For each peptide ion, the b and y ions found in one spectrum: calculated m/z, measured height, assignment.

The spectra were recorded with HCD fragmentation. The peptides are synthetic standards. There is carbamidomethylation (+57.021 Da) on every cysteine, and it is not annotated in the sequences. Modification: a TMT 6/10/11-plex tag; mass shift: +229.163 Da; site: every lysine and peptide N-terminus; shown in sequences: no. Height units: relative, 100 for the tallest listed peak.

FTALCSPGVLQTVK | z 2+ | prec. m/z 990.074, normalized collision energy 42
376.28	92	y1
377.24	79	b1
475.34	32	y2
478.29	85	b2
549.32	100	b3
576.39	29	y3
662.41	50	b4
704.45	17	y4
817.53	14	y5
822.44	30	b5
909.47	20	b6
916.60	2	y6
973.62	2	y7
1063.54	15	b8
1070.68	14	y8
1157.71	3	y9
1162.61	7	b9
1275.70	3	b10
1317.74	1	y10
1403.76	1	b11

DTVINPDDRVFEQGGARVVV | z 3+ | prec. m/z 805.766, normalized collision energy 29
217.15	2	y2
345.20	8	b1
446.24	5	b2
545.31	10	b3
628.33	7	b9^2
657.40	4	y7
658.40	11	b4
658.88	28	y12^2
677.86	3	b10^2
716.39	100	y13^2
751.40	3	b11^2
772.44	18	b5
785.46	8	y8
815.92	13	b12^2
822.43	5	y15^2
869.49	1	b6
879.45	4	y16^2
879.95	5	b13^2
908.46	1	b14^2
914.51	3	y9
935.99	4	y17^2
936.97	3	b15^2
972.49	2	b16^2
984.52	30	b7
985.53	10	y18^2
1036.05	9	y19^2
1061.57	5	y10
1099.55	6	b8
1160.64	2	y11

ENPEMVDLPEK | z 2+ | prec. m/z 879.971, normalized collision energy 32
359.21	40	b1
376.28	40	y1
473.26	68	b2
505.32	5	y2
570.31	5	b3
602.37	100	y3
699.35	29	b4
715.46	87	y4
830.39	17	b5
830.48	20	y5
1044.49	100	b7
1060.59	16	y7
1157.57	38	b8
1189.63	4	y8
1286.69	32	y9
1383.67	8	b10
1400.73	12	y10

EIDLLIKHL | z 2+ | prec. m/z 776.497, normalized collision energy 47
269.16	17	y2
359.21	37	b1
472.30	12	b2
587.32	100	b3
626.42	12	y3
642.42	2	b7^2
700.41	41	b4
739.50	4	y4
813.49	27	b5
852.59	2	y5
926.58	6	b6
965.67	1	y6

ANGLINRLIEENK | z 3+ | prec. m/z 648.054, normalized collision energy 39
301.21	38	b1
376.28	88	y1
415.25	25	b2
472.27	38	b3
484.80	50	b7^2
490.32	62	y2
541.34	12	b8^2
585.36	100	b4
619.36	62	y3
662.40	38	b10^2
698.44	62	b5
726.92	25	b11^2
735.95	12	y10^2
748.40	75	y4
764.46	12	y11^2
783.94	12	b12^2
812.48	12	b6
821.48	38	y12^2
861.49	38	y5
974.57	25	y6

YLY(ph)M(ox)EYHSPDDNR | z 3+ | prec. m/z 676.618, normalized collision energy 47
175.12	30	y1
289.16	100	y2
393.23	49	b1
404.19	25	y3
420.68	2	y7^2
506.32	61	b2
519.22	7	y4
616.27	33	y5
703.30	27	y6
749.35	40	b3
840.36	6	y7
896.38	3	b4
1025.43	2	b5

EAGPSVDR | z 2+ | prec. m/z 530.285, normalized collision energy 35
175.12	100	y1
359.21	21	b1
430.25	11	b2
487.27	16	b3
573.30	5	y5
630.32	9	y6
671.36	19	b5
701.36	22	y7
770.42	11	b6
885.45	59	b7